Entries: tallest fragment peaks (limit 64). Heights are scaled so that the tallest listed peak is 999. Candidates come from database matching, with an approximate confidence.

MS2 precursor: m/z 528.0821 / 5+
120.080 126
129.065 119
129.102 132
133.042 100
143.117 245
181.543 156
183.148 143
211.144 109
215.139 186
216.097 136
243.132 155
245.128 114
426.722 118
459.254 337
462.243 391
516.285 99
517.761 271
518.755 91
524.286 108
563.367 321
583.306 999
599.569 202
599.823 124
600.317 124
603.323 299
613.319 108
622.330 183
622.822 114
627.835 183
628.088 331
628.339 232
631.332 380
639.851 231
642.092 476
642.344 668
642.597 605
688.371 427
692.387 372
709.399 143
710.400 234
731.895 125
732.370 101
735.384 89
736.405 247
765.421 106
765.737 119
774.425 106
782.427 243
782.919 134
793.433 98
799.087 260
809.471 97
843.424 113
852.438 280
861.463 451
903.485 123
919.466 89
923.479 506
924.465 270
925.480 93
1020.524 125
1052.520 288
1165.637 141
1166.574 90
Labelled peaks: 120.080 [imm(F)]; 129.065 [b2]; 129.102 [y1-H2O]; 133.042 [imm(C(cam))]; 183.148 [internal PL-CO]; 211.144 [internal PL]; 215.139 [internal IT]; 216.097 [internal TN]; 243.132 [internal LE]; 426.722 [y6++]; 459.254 [y11+++]; 462.243 [y7++]; 517.761 [y8-H2O++]; 563.367 [y4]; 583.306 [y9++]; 622.330 [b12-H2O++]; 622.822 [b12-NH3++]; 631.332 [b12++]; 639.851 [y10++]; 688.371 [y11++]; 731.895 [y12++]; 736.405 [b14++]; 782.427 [y13++]; 799.087 [y20+++]; 852.438 [y6]; 923.479 [y7]; 1052.520 [y8]
ID: AGITNLKKC[+57.0215]STSPLLEAC[+57.0215]EFLRK [high, 99%]
Elemental formula: C114H194N32O35S2 | Monoisotopic mass: 2635.3826 Da | Precursor mass error: -3.2 ppm | Backbone bonds with an ion: 11 of 22 | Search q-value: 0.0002 | Source protein: Lactotransferrin (LTF, P02788) | Residues the ladder does not order: A1-G2, T4-S10, C18-E19, F20-K23

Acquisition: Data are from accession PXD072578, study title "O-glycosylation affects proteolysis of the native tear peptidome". The sample was taken from Homo sapiens. Sample conditions: material: tear fluid; extract: endogenous peptides (10 kDa filtrate). The peptides were measured without protease digestion. Instrument: Orbitrap Eclipse, HCD.